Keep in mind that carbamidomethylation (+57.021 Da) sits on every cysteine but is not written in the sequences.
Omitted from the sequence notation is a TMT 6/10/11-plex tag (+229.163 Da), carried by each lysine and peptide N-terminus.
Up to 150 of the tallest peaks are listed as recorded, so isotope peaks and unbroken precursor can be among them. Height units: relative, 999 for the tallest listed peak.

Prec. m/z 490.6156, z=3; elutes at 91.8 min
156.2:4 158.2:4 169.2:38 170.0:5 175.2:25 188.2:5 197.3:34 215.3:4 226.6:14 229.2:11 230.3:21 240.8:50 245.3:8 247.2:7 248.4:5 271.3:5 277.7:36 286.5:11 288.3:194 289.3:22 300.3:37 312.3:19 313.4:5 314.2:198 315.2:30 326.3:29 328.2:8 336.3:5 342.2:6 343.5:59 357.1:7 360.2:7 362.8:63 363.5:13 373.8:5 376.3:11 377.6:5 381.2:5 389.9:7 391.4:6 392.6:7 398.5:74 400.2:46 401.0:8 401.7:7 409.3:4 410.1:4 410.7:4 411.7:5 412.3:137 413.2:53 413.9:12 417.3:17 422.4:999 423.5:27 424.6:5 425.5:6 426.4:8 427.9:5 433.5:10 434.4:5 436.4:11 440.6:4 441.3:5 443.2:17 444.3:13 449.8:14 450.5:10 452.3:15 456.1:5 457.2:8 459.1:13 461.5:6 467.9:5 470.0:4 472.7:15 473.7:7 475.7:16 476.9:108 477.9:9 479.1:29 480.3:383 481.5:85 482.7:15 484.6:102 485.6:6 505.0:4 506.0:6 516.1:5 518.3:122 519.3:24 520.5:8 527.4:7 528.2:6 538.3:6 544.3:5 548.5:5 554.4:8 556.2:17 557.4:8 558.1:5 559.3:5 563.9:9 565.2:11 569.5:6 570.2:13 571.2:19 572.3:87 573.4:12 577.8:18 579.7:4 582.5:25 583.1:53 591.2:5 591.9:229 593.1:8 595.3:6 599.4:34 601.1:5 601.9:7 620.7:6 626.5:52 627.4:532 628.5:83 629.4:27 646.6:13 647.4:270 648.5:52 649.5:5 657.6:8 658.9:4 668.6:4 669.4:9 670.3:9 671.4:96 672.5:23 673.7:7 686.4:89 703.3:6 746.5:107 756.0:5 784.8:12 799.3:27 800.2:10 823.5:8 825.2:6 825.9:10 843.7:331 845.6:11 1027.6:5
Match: IHFPVETEIR (secure, 99%)
Mass error: +0.6 ppm
Bond coverage: 7 of 9
Taxon: Paratrimastix pyriformis
Measured neutral mass: 1468.825 Da
Residues the ladder does not order: I1-H2, T7-E8
Annotation: 175.2: y1, 240.8: b2++, 288.3: y2, 314.2: b3++, 362.8: b4++, 400.2: y3-NH3, 412.3: b5++, 422.4: y7++, 476.9: b6++, 480.3: b2, 481.5: b2 M+1, 484.6: p-H2O+++, 518.3: y4, 519.3: y4 M+1, 591.9: b8++, 599.4: a3, 627.4: b3, 628.5: b3 M+1, 647.4: y5, 746.5: y6, 843.7: y7

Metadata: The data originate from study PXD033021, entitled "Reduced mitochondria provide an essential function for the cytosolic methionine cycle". In terms of species, the sample is from Paratrimastix pyriformis. Digested with trypsin. MS2 spectra: CID, acquired on Orbitrap Fusion. Fragment masses are of low resolution, good to about 0.5 m/z.